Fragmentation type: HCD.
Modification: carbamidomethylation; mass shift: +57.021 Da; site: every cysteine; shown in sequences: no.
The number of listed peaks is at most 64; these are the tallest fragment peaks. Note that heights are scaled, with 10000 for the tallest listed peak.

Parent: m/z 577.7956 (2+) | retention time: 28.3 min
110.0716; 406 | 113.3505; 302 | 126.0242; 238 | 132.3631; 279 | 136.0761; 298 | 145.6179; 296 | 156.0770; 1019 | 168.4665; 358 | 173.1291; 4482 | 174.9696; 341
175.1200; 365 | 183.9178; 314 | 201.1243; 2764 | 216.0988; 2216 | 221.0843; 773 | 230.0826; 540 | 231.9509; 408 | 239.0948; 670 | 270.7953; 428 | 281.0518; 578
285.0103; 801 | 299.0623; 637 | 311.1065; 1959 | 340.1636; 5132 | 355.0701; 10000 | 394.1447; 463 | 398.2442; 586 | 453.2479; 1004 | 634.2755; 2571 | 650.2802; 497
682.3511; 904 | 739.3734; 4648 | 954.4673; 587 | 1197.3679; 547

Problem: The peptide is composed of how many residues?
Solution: The peptide is 11 residues long.

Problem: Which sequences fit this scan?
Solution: SLSQGTQLPSH
Estimated probability: 99%

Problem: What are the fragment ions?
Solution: {"y1": 156.0770, "y3": 340.1636, "y4": 453.2479, "y6": 682.3511, "y7": 739.3734, "y9": 954.4673, "b2": 201.1243, "a2": 173.1291, "internal SQ": 216.0988, "immonium H": 110.0716}